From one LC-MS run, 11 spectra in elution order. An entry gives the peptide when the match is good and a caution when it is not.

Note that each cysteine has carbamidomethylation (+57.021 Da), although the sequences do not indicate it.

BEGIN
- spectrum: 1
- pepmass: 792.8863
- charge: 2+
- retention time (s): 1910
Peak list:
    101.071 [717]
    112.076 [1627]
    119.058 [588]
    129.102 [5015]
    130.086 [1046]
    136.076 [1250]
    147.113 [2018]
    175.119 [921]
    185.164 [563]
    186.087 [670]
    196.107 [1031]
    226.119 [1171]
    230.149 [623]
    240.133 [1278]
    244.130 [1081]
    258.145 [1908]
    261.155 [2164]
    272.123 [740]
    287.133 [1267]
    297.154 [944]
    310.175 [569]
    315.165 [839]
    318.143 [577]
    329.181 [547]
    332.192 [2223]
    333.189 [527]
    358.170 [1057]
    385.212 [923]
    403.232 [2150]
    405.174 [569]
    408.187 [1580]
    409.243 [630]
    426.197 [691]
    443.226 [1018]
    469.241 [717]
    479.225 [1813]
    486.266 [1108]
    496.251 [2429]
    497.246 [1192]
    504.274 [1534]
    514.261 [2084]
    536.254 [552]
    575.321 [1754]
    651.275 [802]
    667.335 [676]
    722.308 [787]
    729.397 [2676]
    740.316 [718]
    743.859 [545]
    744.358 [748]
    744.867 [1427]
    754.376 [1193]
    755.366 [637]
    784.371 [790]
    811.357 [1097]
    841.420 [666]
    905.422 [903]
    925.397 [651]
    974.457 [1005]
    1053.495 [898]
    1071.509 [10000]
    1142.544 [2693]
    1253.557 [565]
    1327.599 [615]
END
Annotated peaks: {"101.071": "Imm-Q", "129.102": "a1", "130.086": "y1-NH3", "136.076": "Imm-Y", "147.113": "y1", "186.087": "internal GQ", "226.119": "internal APG", "230.149": "a2", "240.133": "b2-H2O", "244.130": "y2-NH3", "258.145": "b2", "261.155": "y2", "287.133": "internal TGQ", "297.154": "b3-H2O", "315.165": "b3", "318.143": "internal PGY", "332.192": "y3", "358.170": "internal TGQA", "403.232": "y4", "405.174": "internal PGYS", "426.197": "b4-NH3", "443.226": "b4", "479.225": "y9-NH3^2", "486.266": "y5-H2O", "496.251": "b5-H2O", "504.274": "y5", "514.261": "b5", "536.254": "y10^2", "667.335": "y6", "754.376": "y7", "784.371": "precursor-NH3^2", "974.457": "y9", "1053.495": "y10-H2O", "1071.509": "y10", "1142.544": "y11", "1253.557": "b12"}
Proposed peptide: (fo)-KTGQAPGYSYTAANK 0.65 / K(fo)TGQAPGYSYTAANK 0.20
Same sequence; the site is what is uncertain.
Source protein: Cytochrome c (CYCS, P99999)

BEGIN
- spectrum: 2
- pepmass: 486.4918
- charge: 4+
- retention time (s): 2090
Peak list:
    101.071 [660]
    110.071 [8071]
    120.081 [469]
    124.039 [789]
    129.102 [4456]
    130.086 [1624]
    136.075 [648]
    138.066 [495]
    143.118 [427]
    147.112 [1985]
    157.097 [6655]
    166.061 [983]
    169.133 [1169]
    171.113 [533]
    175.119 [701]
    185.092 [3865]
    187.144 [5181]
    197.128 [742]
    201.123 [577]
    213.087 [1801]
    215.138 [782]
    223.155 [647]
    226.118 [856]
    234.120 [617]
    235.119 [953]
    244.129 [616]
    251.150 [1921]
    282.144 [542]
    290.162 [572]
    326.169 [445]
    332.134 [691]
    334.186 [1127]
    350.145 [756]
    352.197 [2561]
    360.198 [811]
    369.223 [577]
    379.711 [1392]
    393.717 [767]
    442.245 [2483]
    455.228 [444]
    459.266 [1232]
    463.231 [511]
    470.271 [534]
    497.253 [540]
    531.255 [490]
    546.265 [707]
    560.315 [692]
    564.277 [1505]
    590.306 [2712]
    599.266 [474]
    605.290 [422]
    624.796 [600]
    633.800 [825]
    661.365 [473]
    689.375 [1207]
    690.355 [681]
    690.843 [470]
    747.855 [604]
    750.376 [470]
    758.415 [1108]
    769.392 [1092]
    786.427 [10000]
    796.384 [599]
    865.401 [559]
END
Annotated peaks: {"101.071": "Imm-Q", "110.071": "Imm-H", "129.102": "y1-H2O", "130.086": "y1-NH3", "147.112": "y1", "187.144": "a2", "197.128": "b2-H2O", "215.138": "b2", "326.169": "internal PDL", "334.186": "b3-H2O", "350.145": "internal HPD", "352.197": "b3", "463.231": "internal LHPD", "497.253": "y7^2", "531.255": "y13^3", "546.265": "b5-H2O", "564.277": "b5", "599.266": "internal PDLGTD", "605.290": "y9^2", "624.796": "y10-H2O^2", "633.800": "y10^2", "747.855": "y12^2", "750.376": "y5", "796.384": "y13^2", "865.401": "y6"}
Proposed peptide: TLHPDLGTDKDKEQW(diox)K 0.85
Modified residues: dioxidation on W15
Chemical formula: C84H131N23O30
Source protein: L-lactate dehydrogenase A chain (LDHA, P00338)

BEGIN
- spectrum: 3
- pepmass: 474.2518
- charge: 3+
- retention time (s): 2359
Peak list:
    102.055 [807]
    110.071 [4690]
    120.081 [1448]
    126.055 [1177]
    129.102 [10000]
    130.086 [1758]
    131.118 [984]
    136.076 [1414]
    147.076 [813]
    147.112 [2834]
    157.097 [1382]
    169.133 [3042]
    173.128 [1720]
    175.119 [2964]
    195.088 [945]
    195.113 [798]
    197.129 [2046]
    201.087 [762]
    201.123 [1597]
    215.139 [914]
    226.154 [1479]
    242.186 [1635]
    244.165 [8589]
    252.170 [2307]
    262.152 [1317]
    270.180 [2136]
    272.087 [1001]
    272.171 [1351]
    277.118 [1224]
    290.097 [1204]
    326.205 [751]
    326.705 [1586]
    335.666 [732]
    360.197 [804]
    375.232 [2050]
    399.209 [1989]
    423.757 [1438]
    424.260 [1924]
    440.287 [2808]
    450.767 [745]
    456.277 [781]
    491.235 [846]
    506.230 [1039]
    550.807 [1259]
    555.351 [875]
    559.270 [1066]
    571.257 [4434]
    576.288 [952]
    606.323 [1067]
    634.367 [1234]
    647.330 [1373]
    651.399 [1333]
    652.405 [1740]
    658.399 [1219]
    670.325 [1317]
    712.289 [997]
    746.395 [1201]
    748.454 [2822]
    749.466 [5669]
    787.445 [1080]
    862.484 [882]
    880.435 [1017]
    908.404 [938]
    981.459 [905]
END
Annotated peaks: {"110.071": "Imm-H", "129.102": "a1", "130.086": "y1-NH3", "147.112": "y1", "157.097": "b1", "226.154": "y2-H2O", "242.186": "a2", "244.165": "y2", "252.170": "b2-H2O", "270.180": "b2", "272.087": "internal SSD-H2O", "290.097": "internal SSD", "326.205": "y3-NH3", "440.287": "y4", "491.235": "b9^2", "559.270": "b5", "576.288": "y11^2", "634.367": "y6", "862.484": "y8", "981.459": "b9"}
Proposed peptide: (fo)-KISSDLDGHPVPK 0.85
Modified residues: formylation on the N-terminus
Chemical formula: C62H101N17O21
Source protein: Transketolase (TKT, P29401)

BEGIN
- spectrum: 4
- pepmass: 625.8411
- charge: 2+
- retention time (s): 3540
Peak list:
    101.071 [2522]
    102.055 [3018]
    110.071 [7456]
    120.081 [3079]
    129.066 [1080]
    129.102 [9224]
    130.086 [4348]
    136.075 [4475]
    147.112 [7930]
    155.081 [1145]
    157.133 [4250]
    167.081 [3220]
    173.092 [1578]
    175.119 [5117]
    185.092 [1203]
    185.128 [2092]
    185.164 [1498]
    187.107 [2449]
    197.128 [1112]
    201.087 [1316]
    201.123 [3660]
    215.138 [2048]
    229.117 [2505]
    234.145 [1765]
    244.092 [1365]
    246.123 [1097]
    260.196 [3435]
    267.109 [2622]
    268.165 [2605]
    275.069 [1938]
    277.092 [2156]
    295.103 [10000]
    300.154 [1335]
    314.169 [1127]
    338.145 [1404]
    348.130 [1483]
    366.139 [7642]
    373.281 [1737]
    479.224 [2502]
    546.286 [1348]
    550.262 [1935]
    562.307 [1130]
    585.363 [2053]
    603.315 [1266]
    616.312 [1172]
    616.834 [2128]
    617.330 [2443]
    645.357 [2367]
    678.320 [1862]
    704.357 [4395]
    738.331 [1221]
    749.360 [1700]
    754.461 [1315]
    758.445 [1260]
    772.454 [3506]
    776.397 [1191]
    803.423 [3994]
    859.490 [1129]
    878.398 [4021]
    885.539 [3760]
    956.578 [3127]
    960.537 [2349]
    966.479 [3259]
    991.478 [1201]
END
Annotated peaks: {"101.071": "Imm-Q", "102.055": "Imm-E", "110.071": "Imm-H", "129.102": "y1-H2O", "130.086": "y1-NH3", "147.112": "y1", "157.133": "internal AL-CO", "173.092": "internal AE-CO", "185.128": "internal AL", "201.087": "internal AE", "260.196": "y2", "267.109": "a2", "277.092": "b2-H2O", "295.103": "b2", "314.169": "internal AEL", "338.145": "a3", "348.130": "b3-H2O", "366.139": "b3", "373.281": "y3", "479.224": "b4", "550.262": "b5", "616.834": "precursor-H2O^2", "617.330": "precursor-NH3^2", "678.320": "b6", "749.360": "b7", "772.454": "y7", "878.398": "b8", "885.539": "y8", "956.578": "y9", "991.478": "b9"}
Proposed peptide: (fo)-EHALAQAELLK 0.60

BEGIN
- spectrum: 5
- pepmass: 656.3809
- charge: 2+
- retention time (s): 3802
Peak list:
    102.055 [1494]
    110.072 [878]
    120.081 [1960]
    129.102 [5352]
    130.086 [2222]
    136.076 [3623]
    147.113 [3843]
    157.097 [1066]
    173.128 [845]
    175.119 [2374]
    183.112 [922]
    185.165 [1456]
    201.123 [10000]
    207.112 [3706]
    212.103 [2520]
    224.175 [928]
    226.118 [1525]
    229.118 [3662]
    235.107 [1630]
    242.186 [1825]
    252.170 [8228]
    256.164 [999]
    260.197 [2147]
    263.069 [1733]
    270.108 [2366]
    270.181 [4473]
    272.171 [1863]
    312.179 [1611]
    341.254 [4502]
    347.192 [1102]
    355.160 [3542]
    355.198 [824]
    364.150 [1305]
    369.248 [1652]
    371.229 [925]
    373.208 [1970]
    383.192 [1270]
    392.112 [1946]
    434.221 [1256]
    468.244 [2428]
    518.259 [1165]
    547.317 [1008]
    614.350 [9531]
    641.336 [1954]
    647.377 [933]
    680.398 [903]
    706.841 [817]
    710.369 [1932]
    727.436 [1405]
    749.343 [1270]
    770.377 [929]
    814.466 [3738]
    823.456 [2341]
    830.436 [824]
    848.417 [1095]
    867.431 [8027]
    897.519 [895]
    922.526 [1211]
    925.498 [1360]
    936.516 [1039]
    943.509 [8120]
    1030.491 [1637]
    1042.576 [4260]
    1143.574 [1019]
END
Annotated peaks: {"102.055": "Imm-E", "129.102": "a1", "130.086": "y1-NH3", "147.113": "y1", "157.097": "b1", "173.128": "internal SL-CO", "183.112": "internal SL-H2O", "201.123": "internal SL", "226.118": "internal PQ", "229.118": "internal VE", "242.186": "a2", "252.170": "b2-H2O", "260.197": "y2", "270.181": "b2", "341.254": "a3", "355.160": "internal PQE", "369.248": "b3", "371.229": "y3-H2O", "468.244": "internal LPQE", "614.350": "y5", "647.377": "precursor-H2O^2", "680.398": "b6-H2O", "727.436": "y6", "814.466": "y7", "925.498": "y8-H2O", "943.509": "y8", "1042.576": "y9"}
Proposed peptide: (fo)-KLVESLPQEIK 0.50 / K(fo)LVESLPQEIK 0.40
Same sequence; the site is what is uncertain.
Source protein: Large ribosomal subunit protein bL12m (MRPL12, P52815)

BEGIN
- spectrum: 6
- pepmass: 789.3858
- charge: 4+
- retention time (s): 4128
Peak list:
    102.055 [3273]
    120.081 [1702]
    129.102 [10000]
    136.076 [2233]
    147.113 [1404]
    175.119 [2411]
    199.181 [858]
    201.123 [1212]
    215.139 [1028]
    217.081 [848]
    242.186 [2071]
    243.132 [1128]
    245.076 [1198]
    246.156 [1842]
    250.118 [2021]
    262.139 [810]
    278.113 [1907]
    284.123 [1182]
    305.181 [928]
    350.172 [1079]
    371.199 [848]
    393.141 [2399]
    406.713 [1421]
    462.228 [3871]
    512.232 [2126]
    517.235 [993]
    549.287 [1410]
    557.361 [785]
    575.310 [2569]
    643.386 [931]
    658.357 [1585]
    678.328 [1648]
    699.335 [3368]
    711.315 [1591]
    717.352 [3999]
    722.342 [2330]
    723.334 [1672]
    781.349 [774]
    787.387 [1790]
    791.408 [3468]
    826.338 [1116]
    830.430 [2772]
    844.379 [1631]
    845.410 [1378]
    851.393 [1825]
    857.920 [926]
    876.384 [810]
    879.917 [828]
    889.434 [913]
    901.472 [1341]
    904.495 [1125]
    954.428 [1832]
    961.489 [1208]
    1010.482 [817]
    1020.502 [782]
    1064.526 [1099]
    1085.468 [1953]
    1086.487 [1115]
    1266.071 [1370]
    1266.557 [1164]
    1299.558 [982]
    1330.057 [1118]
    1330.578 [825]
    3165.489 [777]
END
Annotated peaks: {"102.055": "Imm-E", "129.102": "y1-H2O", "147.113": "y1", "250.118": "b5-H2O^2", "350.172": "b7-H2O^2", "406.713": "b8-H2O^2", "517.235": "b5", "549.287": "y5", "678.328": "y6", "699.335": "b7-H2O", "717.352": "b7", "791.408": "y7", "830.430": "b8", "845.410": "b16^2", "879.917": "b17-H2O^2", "901.472": "b9", "904.495": "y8", "1064.526": "y9"}
Proposed peptide: RASSDLSIASSEEDKLSQNACILESVSEK isolated at M+1 0.50 / RASSDLSIASSEEDKLSQN(deam)ACILESVSEK 0.35 / RASSDLSIASSEEDKLSQ(deam)NACILESVSEK 0.05
Deamidation and a 13C precursor both add about 1 Da.
Source protein: STE20-like serine/threonine-protein kinase (SLK, Q9H2G2)

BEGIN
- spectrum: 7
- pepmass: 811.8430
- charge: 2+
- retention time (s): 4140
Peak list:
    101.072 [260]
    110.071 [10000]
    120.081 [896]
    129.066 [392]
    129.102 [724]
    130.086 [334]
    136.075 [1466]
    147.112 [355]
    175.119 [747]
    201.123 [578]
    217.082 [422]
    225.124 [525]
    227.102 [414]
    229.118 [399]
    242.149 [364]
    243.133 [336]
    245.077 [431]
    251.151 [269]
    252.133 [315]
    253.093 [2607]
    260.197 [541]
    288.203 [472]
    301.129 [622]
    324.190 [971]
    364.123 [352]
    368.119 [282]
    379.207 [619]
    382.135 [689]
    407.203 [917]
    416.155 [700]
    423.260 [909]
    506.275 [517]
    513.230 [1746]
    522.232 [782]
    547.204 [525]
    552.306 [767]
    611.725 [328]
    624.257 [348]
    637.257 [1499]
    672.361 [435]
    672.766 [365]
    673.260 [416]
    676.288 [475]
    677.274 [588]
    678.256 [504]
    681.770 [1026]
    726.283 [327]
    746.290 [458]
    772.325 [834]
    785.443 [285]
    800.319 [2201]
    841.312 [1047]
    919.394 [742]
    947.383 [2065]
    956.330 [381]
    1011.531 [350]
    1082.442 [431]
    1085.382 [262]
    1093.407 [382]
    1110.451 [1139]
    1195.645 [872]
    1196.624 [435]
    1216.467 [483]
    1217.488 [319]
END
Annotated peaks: {"101.072": "Imm-Q", "110.071": "Imm-H", "120.081": "Imm-F", "129.066": "a1", "136.075": "Imm-Y", "217.082": "internal DE-CO", "242.149": "a2", "243.133": "y2-H2O", "245.077": "internal DE", "251.151": "internal LH", "252.133": "b2-H2O", "253.093": "internal HD", "301.129": "internal YH", "364.123": "internal HDE-H2O", "368.119": "internal HDD", "379.207": "a3", "382.135": "internal HDE", "407.203": "b3", "416.155": "internal YHD", "513.230": "y4", "522.232": "b4", "624.257": "b9^2", "637.257": "b5", "672.766": "b10-H2O^2", "673.260": "b10-NH3^2", "676.288": "y5", "677.274": "y10^2", "681.770": "b10^2", "746.290": "b11^2", "772.325": "a6", "800.319": "b6", "919.394": "a7", "947.383": "b7", "1110.451": "b8", "1216.467": "y9"}
Proposed peptide: (fo)-QLHDDYFYHDEL 0.90
Modified residues: formylation on the N-terminus
Chemical formula: C74H95N17O25
Source protein: Reticulocalbin-2 (RCN2, Q14257)

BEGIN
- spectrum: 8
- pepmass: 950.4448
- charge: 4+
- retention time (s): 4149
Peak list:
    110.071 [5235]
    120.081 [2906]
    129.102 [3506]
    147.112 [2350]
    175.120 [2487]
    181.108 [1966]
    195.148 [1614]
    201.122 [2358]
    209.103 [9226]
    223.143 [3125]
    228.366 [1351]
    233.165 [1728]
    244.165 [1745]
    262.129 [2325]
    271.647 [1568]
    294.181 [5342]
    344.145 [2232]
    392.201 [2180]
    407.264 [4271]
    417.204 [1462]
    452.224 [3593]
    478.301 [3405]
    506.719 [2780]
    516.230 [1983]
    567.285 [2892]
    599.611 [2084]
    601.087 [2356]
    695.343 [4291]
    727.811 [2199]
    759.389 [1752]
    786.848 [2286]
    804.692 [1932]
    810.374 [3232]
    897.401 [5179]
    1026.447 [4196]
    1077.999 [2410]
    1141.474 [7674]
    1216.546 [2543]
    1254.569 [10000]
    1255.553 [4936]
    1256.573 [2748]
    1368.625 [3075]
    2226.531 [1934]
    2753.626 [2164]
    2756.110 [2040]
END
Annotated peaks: {"110.071": "Imm-H", "120.081": "Imm-F", "175.120": "y1", "181.108": "a2", "209.103": "b2", "262.129": "b3-H2O", "392.201": "b8^2", "452.224": "b5", "506.719": "b10-H2O^2", "567.285": "y5", "599.611": "b17^3", "695.343": "y6", "727.811": "b14^2", "810.374": "y7", "897.401": "y8", "1026.447": "y9", "1141.474": "y10", "1254.569": "y11"}
Proposed peptide: HAATAPPHSCPPDDTKLIEDEFIIDESDQSFASR isolated at M+2 0.90
Modified residues: only the fixed ones
Chemical formula: C163H246N44O59S
Source protein: Centromere protein C (CENPC, Q03188)

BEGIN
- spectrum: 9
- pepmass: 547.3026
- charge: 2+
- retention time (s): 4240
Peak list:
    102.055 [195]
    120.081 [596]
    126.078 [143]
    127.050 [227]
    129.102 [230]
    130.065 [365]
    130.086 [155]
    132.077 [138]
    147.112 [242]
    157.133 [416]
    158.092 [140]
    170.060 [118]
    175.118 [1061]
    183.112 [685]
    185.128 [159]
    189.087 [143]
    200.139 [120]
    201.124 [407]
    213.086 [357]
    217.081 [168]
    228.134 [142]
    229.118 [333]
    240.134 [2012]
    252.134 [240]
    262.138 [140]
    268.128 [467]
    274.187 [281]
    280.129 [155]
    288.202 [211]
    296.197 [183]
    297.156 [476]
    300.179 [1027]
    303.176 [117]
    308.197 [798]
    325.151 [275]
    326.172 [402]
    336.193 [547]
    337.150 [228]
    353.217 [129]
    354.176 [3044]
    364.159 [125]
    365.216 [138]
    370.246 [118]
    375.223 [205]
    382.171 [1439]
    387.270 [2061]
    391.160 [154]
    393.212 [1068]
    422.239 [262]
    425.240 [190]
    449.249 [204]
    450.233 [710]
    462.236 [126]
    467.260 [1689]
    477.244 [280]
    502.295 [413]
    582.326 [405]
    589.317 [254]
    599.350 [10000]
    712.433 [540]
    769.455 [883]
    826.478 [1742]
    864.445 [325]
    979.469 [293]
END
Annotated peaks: {"127.050": "a2", "158.092": "y1-NH3", "175.118": "y1", "201.124": "internal DI-CO", "213.086": "internal PD", "228.134": "internal GLG", "229.118": "internal DI", "240.134": "a3", "268.128": "b3", "274.187": "y2", "297.156": "a4", "300.179": "y5^2", "325.151": "b4", "326.172": "internal LPD", "354.176": "a5", "364.159": "b5-H2O", "370.246": "y3-NH3", "382.171": "b5", "387.270": "y3", "425.240": "internal PDIV", "477.244": "b6-H2O", "502.295": "y4", "582.326": "y5-NH3", "599.350": "y5", "712.433": "y6", "769.455": "y7", "826.478": "y8"}
Proposed peptide: D(-h2o)GLGGLPDIVR 0.85
Modified residues: dehydration on D1
Chemical formula: C48H80N14O15
Source protein: Ubiquitin carboxyl-terminal hydrolase 5 (USP5, P45974)

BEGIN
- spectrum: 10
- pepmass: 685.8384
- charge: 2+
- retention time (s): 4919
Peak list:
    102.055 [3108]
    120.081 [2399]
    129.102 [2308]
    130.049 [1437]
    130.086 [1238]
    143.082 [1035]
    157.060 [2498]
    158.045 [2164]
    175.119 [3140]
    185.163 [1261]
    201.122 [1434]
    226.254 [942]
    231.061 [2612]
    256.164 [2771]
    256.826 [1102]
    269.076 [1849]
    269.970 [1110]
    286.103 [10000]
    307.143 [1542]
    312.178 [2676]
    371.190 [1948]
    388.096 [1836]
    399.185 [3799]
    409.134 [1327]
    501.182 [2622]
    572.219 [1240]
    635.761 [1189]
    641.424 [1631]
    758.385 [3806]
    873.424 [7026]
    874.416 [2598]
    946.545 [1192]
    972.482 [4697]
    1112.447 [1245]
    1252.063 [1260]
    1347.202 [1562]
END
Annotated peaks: {"102.055": "Imm-E", "120.081": "Imm-F", "157.060": "b1", "175.119": "y1", "269.076": "b2-NH3", "286.103": "b2", "312.178": "y2", "371.190": "a3", "399.185": "b3", "758.385": "y6", "873.424": "y7", "972.482": "y8"}
Proposed peptide: (fo)-QELVDAFVEHR 0.85
Modified residues: formylation on the N-terminus
Chemical formula: C60H91N17O20
Source protein: Clustered mitochondria protein homolog (CLUH, O75153)

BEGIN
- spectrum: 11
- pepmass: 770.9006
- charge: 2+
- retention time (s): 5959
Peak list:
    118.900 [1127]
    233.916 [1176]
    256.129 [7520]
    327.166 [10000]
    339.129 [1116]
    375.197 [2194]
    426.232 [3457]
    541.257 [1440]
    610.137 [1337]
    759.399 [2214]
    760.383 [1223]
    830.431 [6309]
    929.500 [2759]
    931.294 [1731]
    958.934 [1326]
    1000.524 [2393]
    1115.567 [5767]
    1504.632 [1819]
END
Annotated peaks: {"256.129": "b2", "327.166": "b3", "375.197": "y3", "426.232": "b4", "541.257": "b5", "759.399": "y7", "830.431": "y8", "929.500": "y9", "1000.524": "y10", "1115.567": "y11"}
Proposed peptide: (fo)-VQAVDAVAAELAAER 0.90
Modified residues: formylation on the N-terminus
Chemical formula: C65H109N19O24
Source protein: Spectrin beta chain, non-erythrocytic 2 (SPTBN2, O15020)

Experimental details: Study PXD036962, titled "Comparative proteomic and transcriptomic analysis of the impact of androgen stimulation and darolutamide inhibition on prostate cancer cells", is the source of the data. Sample species: Homo sapiens. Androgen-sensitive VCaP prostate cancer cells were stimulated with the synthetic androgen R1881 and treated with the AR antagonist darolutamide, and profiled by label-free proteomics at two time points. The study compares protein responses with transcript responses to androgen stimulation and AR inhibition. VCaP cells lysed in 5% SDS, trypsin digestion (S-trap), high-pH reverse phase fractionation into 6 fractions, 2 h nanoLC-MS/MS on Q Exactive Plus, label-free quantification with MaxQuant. Recorded for this sample: strain: VCaP; material: prostate cancer cell line. Proteolysis: trypsin. Spectra from Q Exactive Plus, fragmentation method HCD.